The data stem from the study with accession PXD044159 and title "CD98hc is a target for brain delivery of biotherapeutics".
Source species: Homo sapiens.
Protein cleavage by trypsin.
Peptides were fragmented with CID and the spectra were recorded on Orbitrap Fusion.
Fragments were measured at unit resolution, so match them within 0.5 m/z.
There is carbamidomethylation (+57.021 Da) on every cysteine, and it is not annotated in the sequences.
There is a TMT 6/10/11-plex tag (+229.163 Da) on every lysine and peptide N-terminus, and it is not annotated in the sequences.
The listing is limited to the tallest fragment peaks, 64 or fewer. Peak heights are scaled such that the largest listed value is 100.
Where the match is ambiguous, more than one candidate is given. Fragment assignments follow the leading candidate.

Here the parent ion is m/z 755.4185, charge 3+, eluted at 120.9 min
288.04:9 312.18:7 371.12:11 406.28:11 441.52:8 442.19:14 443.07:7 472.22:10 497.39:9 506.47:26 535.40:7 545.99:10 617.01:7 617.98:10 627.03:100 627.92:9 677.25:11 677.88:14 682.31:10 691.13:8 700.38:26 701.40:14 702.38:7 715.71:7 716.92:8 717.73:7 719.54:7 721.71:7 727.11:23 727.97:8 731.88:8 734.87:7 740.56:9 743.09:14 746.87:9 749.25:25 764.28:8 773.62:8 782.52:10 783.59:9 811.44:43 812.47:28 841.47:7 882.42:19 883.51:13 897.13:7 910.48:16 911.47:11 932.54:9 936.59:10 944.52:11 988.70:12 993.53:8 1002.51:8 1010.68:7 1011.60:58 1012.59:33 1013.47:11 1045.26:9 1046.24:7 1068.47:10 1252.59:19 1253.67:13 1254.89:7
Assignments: 812.47 -> y7 | 883.51 -> y8 +A | 535.40 -> y10^2 +GE | 677.88 -> y13^2 +TPS | 734.87 -> y14^2 +L | 700.38 -> b4 | 910.48 -> b6 +PL | 1011.60 -> b7 +T | 1252.59 -> b10 +PSG | 627.03 -> b10^2 | 727.11 -> b12^2 +EA | 932.54 -> b16^2 | 944.52 -> y18-H2O^2 | 993.53 -> b7-H2O | 617.98 -> b10-H2O^2 | 472.22 -> b2 or y4 | 682.31 -> b4-H2O or b11-H2O^2 | 701.40 -> b4+i | 911.47 -> b6+i
First choice: ELVEPLTPSGEAPNQ(deam)ALLR
Confidence: about even, 55%
Lower-ranked matches: ELVEPLTPSGEAPN(deam)QALLR [less likely, 35%]
The peaks do not settle the modification site.
Taxon: Homo sapiens
Observed mass: 2263.234 Da